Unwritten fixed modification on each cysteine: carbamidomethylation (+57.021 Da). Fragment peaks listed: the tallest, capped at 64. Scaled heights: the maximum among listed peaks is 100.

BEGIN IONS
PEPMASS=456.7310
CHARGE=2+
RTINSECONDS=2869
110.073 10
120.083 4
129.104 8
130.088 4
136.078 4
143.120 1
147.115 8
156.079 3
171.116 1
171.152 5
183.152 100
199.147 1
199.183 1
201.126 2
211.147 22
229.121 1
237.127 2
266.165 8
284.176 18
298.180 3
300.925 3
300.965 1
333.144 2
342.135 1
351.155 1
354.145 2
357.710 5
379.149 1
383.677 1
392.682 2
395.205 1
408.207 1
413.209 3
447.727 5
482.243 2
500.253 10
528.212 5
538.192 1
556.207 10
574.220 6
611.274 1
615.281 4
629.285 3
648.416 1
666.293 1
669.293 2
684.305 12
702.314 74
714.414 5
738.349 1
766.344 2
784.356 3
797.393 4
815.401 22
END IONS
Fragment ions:
- 110.07: imm. H
- 129.10: y1-H2O
- 130.09: y1-NH3
- 147.12: y1
- 183.15: a2
- 201.13: int IS
- 211.15: b2
- 266.17: y2-H2O
- 284.18: y2
- 298.18: b3
- 354.15: int SEH
- 383.68: b7++
- 395.21: y3-H2O
- 408.21: y7++
- 413.21: b4
- 447.73: p-H2O++
- 482.24: y4-H2O
- 500.25: y4
- 611.27: b6-H2O
- 615.28: y5
- 629.29: b6
- 684.31: y6-H2O
- 702.31: y6
- 738.35: a7
- 766.34: b7
- 797.39: y7-H2O
- 815.40: y7
Possible peptides:
1. PISDSEHK: confident, 99%
Modified residues: none
Calculated mass: 911.4349 Da
Mass error: +13.8 ppm
Cleavages seen: 6 of 7
Observed mass: 911.447 Da
Cleavage: one end was not made by the enzyme
Residues the ladder does not order: S5-E6

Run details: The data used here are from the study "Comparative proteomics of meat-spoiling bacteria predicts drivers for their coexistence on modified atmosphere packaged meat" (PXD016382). Sample conditions: material: bacterial cells; medium: meat simulation medium; time: exponential growth phase. The proteins had been digested by trypsin. Run on Q Exactive HF-X, fragmented with HCD.